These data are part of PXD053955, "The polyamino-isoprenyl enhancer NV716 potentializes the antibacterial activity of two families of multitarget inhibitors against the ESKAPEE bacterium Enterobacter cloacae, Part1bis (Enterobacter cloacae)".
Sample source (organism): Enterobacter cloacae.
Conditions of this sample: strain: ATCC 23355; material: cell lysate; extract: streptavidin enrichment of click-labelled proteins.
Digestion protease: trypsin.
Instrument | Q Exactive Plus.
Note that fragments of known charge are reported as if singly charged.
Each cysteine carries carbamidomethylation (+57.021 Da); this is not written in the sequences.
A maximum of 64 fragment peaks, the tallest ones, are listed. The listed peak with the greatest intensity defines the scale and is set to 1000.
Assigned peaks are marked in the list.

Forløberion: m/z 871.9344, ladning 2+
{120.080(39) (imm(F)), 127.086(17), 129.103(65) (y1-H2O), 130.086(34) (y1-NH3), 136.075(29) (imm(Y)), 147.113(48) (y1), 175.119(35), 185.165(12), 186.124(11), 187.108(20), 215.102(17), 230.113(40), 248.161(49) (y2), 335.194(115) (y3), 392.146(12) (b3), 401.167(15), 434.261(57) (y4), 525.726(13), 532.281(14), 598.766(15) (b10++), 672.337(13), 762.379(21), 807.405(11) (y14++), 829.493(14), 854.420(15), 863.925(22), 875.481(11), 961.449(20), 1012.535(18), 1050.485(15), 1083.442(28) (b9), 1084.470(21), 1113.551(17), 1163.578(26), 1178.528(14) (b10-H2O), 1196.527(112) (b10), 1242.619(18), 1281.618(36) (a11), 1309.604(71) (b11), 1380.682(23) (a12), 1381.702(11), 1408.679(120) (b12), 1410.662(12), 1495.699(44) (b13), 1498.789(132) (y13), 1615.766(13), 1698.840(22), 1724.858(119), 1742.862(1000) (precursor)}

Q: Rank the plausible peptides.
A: EDFAGYRDELIVSTK
ID confidence: 99%

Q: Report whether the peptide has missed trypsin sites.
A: 1; cleavage was missed after R7.

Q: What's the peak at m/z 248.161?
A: m/z 248.161, ion y2, the last 2 residues (TK), charge 1+.

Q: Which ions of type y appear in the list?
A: y1, y2, y3, y4, y13 and y14.

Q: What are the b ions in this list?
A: b3, b9, b10, b11, b12 and b13.